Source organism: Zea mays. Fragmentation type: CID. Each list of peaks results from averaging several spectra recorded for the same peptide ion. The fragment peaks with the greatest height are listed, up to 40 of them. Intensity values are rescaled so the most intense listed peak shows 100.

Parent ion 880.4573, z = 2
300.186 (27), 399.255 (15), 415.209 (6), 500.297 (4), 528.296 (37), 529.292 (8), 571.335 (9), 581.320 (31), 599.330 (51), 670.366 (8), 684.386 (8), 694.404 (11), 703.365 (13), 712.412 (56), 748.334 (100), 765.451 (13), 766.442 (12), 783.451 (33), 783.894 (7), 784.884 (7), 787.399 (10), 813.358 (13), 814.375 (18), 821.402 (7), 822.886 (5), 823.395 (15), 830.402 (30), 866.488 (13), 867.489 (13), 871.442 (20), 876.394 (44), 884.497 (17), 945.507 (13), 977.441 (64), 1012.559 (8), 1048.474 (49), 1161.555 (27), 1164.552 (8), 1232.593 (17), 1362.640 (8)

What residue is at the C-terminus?
That is lysine (K).

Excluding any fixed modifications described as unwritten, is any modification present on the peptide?
The answer is no.

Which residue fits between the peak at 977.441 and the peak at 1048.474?
The gap equals 71.033 and corresponds to alanine (A), which has a residue mass of 71.037.

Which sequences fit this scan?
SVIVEALATQPNDSTSK
Estimated confidence: almost certain, 99%

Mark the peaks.
b3 (300.186), b4 (399.255), a5 (500.297), b5 (528.296), b5 M+1 (529.292), a6 (571.335), b6-H2O (581.320), b6 (599.330), b7-H2O (694.404), b7 (712.412), y7 (748.334), b8-H2O (765.451), b8-H2O M+1 (766.442), b8 (783.451), y15++ (787.399), b9-H2O (866.488), b9-H2O M+1 (867.489), prec-H2O++ (871.442), y8 (876.394), b9 (884.497), y9 (977.441), b10 (1012.559), y10 (1048.474), y11 (1161.555), y12 (1232.593)

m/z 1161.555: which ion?
The ion at m/z 1161.555 is y11, corresponding to the last 11 residues (LATQPNDSTSK), charge 1+.

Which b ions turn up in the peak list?
b3, b4, b5, b6, b7, b8, b9 and b10.